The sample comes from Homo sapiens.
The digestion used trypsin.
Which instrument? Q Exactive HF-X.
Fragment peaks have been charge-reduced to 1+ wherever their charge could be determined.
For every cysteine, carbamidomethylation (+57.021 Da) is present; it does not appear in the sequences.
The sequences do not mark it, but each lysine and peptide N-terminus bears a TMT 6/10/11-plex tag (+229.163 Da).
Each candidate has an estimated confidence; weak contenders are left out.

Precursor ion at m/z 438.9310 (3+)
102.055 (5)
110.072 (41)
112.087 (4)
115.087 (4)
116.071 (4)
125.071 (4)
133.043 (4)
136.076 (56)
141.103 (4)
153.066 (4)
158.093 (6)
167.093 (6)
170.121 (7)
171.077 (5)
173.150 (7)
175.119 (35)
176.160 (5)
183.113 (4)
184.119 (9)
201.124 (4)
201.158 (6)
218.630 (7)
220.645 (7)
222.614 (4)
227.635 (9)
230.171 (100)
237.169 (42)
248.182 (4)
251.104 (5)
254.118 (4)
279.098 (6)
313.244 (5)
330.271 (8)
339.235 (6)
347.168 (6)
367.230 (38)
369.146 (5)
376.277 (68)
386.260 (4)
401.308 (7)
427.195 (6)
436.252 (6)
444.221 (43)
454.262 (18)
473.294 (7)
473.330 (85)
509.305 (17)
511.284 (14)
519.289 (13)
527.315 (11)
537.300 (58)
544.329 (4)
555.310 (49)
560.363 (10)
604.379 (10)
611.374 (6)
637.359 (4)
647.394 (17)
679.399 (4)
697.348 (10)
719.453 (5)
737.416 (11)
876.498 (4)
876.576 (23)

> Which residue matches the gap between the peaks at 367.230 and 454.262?
It works out to 87.032, which fits serine (S) (residue mass 87.032).

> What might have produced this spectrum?
HSTLSSPK, 0.99

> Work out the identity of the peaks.
intact tag 230.171, y2 473.330, y1 376.277, b3-H2O 537.300, b3 555.310, y2^2+ 237.169, Imm-H 110.072, b1 367.230, b2 454.262, y4 647.394, b5-H2O 737.416, a3 527.315, y3 560.363, b1^2+ 184.119, b2^2+ 227.635, b2-H2O^2+ 218.630, a1 339.235, b2-H2O 436.252, internal LS 201.124, internal LS-H2O 183.113

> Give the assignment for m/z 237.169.
Assignment for m/z 237.169: y2^2+, i.e. the last 2 residues (PK), charge 2+.

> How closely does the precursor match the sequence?
Compared with the calculated m/z (438.9309), the error amounts to +0.2 ppm.